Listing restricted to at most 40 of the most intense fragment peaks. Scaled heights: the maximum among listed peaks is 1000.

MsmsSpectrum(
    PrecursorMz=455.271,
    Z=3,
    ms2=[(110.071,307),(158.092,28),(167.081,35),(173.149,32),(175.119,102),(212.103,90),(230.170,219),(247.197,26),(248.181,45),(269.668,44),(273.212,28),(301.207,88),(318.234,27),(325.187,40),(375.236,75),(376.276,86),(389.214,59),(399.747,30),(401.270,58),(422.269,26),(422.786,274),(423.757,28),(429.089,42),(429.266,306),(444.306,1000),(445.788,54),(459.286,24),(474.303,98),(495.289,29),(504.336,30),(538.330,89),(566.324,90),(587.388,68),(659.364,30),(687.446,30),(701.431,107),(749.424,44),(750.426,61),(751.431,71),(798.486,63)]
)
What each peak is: 175.119: y1 +R, 375.236: y3 +TV, 474.303: y4 +V, 587.388: y5 +I, 701.431: y6 +N, 798.486: y7 +P, 399.747: y7++, 301.207: b1 +[TMT6plex]-A, 429.266: b2 +Q, 566.324: b3 +H, 389.214: b5++ +PN, 495.289: b7++ +IV, 158.092: y1-NH3, 273.212: a1, 401.270: a2, 538.330: a3, 212.103: internal PN, 325.187: internal PNI, 110.071: imm H, 230.170: intact tag
Peptide: [TMT6plex]-AQHPNIVTVR
Posterior probability: 99%
Mods: a TMT 6/10/11-plex tag on the N-terminus; Calculated monoisotopic mass: 1362.7935 Da; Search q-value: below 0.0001; Protein: Cyclin-dependent kinase 11B (Cdk11b, P46892); Location: 133-142; Organism: Rattus norvegicus; Precursor neutral mass: 1362.791 Da; Residues the ladder does not order: T8-V9

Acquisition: The sample is from Rattus norvegicus. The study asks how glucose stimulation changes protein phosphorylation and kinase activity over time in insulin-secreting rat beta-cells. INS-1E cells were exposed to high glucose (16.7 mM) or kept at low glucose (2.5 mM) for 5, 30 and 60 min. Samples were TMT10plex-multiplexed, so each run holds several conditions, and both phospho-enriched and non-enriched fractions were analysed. The sample: strain: INS-1E; material: cell lysate; medium: Krebs-Ringer bicarbonate HEPES buffer; multiplexed conditions: high glucose 16.7 mM and low glucose 2.5 mM at 5, 30 and 60 min. Peptides were generated by digestion with trypsin. Data were collected on LTQ Orbitrap Elite.